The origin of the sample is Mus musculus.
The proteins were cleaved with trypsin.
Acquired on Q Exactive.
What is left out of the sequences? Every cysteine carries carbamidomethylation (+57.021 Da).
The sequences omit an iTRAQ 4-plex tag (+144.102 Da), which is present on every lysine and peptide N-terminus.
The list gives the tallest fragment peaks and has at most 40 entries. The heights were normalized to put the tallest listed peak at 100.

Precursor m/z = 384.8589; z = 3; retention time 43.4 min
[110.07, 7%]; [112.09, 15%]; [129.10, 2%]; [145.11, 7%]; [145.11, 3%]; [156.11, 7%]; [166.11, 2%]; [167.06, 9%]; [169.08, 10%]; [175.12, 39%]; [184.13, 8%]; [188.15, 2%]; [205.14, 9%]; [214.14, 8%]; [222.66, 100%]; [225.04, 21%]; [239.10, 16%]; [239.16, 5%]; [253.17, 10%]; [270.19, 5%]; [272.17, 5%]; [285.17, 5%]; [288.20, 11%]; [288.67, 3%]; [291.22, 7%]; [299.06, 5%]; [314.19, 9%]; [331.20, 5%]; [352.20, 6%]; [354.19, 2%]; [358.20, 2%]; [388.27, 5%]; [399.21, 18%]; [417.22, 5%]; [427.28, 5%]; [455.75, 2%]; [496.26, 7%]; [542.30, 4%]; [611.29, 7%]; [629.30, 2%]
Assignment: AS[Phospho]NPDLRR
Estimated confidence: 0.99
Modified residues: phosphorylation on S2
Elemental formula: C41[13C]3H78N16[15N]O17P
Matched intensity: 60%
Bond coverage: 3 of 7
Residues whose order the peaks leave open: A1-D5
Annotation:
y3++	222.66
y1	175.12
b3-H3PO4	399.21
Imm-R-NH3	112.09
y2-NH3	314.19
y3-NH3++	214.14
b5-H3PO4	611.29
tag ion	145.11
b4-H3PO4	496.26
precursor-H3PO4+++	352.20
b2-H3PO4	285.17
internal LR	270.19
y3-NH3	427.28
y4-NH3	542.30
y2++	166.11
a1	188.15